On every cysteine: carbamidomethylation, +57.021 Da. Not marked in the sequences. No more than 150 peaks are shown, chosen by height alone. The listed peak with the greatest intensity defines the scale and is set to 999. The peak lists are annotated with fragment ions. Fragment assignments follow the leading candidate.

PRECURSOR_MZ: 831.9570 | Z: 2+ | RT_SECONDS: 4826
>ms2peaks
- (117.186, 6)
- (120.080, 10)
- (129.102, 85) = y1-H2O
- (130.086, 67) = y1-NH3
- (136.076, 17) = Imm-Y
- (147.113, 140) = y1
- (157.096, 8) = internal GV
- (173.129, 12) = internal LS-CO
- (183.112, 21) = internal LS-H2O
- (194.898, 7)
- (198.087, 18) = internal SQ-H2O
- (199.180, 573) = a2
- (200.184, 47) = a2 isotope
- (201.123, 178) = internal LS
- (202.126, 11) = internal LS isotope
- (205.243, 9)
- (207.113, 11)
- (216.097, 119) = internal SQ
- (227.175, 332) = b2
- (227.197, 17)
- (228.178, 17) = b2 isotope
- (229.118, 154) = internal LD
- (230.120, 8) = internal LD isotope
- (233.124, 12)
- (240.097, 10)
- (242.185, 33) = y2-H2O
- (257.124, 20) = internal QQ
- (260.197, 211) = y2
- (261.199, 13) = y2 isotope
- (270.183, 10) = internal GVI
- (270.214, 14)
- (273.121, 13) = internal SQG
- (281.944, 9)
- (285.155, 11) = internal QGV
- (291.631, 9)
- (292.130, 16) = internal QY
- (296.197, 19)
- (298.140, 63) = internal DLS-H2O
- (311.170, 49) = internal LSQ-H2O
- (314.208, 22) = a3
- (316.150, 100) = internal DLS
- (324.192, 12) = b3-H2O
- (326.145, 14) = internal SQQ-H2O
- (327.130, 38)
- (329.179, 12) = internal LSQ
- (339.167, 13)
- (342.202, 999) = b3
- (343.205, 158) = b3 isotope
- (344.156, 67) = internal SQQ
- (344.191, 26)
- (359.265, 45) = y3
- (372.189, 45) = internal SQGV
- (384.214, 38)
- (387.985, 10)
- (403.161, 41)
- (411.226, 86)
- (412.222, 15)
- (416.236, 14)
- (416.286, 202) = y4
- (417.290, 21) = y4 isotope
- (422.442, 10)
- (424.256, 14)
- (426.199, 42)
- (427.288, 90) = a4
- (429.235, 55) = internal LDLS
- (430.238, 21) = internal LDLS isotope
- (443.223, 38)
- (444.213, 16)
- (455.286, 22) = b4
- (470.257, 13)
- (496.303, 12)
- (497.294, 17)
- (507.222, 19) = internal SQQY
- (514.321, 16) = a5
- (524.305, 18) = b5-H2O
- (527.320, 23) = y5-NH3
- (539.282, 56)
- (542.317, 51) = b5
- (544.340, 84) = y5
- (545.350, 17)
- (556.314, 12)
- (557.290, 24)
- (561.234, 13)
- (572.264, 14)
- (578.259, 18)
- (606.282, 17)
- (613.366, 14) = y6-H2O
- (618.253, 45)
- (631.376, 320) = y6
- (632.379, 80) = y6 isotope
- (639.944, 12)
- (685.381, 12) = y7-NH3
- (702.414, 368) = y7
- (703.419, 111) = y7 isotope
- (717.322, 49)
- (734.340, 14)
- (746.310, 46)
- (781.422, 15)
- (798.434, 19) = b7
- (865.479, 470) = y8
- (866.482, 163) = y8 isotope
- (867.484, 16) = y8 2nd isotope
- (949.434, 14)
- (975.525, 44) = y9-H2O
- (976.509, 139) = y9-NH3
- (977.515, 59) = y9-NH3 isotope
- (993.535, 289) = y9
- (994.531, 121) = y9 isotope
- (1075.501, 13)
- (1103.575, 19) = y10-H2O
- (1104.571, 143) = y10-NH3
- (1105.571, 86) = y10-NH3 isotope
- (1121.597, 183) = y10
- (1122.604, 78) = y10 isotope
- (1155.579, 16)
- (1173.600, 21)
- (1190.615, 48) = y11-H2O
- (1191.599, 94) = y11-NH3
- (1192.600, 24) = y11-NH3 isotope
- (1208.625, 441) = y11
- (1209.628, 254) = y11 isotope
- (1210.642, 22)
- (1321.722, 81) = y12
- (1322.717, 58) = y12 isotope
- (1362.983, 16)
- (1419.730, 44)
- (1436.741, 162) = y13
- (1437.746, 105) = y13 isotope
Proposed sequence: LLDLSQQYASQGVIK
Confidence: 0.99
Chemical formula: C74H123N19O24
Precursor error: +0.4 ppm
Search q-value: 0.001
Measured neutral mass: 1661.899 Da
Order not fixed by the main ion series: none

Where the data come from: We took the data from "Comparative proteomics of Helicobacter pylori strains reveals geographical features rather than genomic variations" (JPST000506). The sample: organism: Helicobacter pylori. Enzyme used for proteolysis: trypsin.